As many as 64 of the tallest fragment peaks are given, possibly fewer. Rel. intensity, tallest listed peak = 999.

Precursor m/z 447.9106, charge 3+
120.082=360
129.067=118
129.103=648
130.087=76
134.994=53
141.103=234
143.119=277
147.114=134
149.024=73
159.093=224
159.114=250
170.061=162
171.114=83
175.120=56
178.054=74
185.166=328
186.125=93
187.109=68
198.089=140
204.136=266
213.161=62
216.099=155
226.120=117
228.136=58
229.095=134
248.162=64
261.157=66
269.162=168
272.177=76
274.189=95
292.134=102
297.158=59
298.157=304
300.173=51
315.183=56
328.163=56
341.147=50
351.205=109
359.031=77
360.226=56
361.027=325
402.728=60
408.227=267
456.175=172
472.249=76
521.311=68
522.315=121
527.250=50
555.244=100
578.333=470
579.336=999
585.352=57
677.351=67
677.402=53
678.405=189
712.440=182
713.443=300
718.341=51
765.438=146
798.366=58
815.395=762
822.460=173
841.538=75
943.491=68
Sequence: VLWKPNEDVNK (prob. 0.99)
Theoretical neutral mass: 1340.7089 Da
Error: +0.8 ppm
Bonds covered: 7 of 10
Source protein: Putative NAD(P) oxidoreductase, FAD-containing subunit (KsCSTR_29670, Q1Q5P1)
Protein positions: 569-579
Organism: Kuenenia stuttgartiensis
Neutral mass: 1340.710 Da
Order not shown by the fragments: V1-L2, N6-D8
Interpreted peaks: 129.103 -> y1-H2O, 130.087 -> y1-NH3, 147.114 -> y1, 159.093 -> W immonium, 185.166 -> a2, 213.161 -> b2, 261.157 -> y2, 360.226 -> y3, 472.249 -> y8++, 718.341 -> y6, 798.366 -> y7-NH3, 815.395 -> y7, 943.491 -> y8
Probable co-eluting peptide: AGSVGIGFGK [z=2] - 129.067 -> b2, 204.136 -> y2, 216.099 -> b3, 351.205 -> y3, 408.227 -> y4, 521.311 -> y5, 578.333 -> y6, 677.402 -> y7

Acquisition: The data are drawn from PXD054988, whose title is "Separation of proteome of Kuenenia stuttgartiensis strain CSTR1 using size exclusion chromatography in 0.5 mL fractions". Sample from Candidatus Kuenenia stuttgartensis. Sample details: run type: fraction series; strain: CSTR1; material: cell extract; extract: size exclusion fraction F4 (0.5 mL); fraction: F4. The proteins underwent trypsin digestion. Acquisition details: instrument Orbitrap Fusion, fragmentation HCD.